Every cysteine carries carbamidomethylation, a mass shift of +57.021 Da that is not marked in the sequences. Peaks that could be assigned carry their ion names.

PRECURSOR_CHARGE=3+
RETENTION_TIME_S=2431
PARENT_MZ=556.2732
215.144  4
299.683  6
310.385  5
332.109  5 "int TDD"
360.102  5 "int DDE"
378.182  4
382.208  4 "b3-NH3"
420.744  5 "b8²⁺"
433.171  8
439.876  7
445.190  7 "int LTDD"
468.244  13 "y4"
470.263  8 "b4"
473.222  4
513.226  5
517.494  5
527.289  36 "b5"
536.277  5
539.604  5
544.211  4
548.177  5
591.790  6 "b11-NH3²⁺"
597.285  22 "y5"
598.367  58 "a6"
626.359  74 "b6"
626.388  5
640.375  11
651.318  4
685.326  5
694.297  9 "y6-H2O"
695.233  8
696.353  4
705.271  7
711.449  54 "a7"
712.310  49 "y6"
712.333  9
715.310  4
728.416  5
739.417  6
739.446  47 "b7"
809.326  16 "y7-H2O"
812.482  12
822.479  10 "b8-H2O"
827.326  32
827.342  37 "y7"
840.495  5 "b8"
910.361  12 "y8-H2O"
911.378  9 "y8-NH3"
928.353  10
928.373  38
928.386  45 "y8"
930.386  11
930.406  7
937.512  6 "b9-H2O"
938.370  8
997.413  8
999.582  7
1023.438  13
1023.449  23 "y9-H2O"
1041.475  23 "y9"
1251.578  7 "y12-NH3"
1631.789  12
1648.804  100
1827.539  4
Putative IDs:
1) LREAGVLTDDEFSSK (prob. 99%)
Formula: C71H115N19O27 | Precursor error: -13.9 ppm | Share of listed intensity explained: 60% | Backbone bonds with an ion: 8 of 14 | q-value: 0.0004 | Observed mass: 1665.798 Da

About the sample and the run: Peptides were generated by digestion with trypsin. Instrument = timsTOF Pro.